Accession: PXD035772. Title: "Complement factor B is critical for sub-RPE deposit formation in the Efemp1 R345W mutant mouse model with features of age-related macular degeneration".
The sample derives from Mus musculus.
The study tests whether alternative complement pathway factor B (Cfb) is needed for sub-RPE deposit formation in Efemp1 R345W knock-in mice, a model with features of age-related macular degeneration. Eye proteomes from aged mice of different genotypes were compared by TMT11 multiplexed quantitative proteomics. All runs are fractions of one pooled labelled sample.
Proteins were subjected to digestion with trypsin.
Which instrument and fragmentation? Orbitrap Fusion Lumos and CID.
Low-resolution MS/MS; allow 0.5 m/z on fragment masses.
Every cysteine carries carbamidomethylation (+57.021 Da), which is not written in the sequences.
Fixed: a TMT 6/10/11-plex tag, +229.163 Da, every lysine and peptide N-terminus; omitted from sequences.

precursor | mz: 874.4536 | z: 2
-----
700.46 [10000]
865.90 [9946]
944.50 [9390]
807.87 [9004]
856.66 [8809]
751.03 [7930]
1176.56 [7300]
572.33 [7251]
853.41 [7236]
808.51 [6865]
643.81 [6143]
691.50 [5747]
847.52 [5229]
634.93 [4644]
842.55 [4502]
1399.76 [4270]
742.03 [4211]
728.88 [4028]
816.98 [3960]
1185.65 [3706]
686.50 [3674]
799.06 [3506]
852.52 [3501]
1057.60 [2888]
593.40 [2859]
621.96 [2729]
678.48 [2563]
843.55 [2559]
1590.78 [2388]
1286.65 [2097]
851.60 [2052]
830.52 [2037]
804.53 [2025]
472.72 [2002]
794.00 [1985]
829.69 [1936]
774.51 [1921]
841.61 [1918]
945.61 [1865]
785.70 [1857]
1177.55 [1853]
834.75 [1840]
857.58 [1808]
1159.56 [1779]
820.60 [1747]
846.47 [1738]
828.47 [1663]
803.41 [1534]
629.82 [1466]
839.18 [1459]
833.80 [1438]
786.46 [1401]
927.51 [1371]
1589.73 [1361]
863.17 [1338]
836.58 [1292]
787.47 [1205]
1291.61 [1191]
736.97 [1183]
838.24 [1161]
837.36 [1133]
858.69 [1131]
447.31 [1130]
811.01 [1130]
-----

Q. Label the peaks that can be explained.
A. y6 at 691.50 | y7 +L at 804.53 | y10 +RTD at 1176.56 | y11 +D at 1291.61 | b3 +NID at 572.33 | b6 +RTD at 944.50 | b6^2 at 472.72 | b7 +L at 1057.60 | b8 +Q at 1185.65 | b8^2 at 593.40 | b9 +T at 1286.65 | b9^2 at 643.81 | b10 +I at 1399.76 | b11^2 +T at 751.03 | y10-NH3 at 1159.56 | b6-NH3 at 927.51 | a4 or b10^2 at 700.46 | b6 13C at 945.61 | y10 13C at 1177.55

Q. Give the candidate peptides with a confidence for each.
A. NIDRTDLQTITND
Confidence: 99%
Lower-ranked matches: nothing close

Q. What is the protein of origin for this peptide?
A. Collagen alpha-3(VI) chain (Col6a3, E9PWQ3), residues 1574 to 1586.

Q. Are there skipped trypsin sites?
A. 1, C-terminal to R4.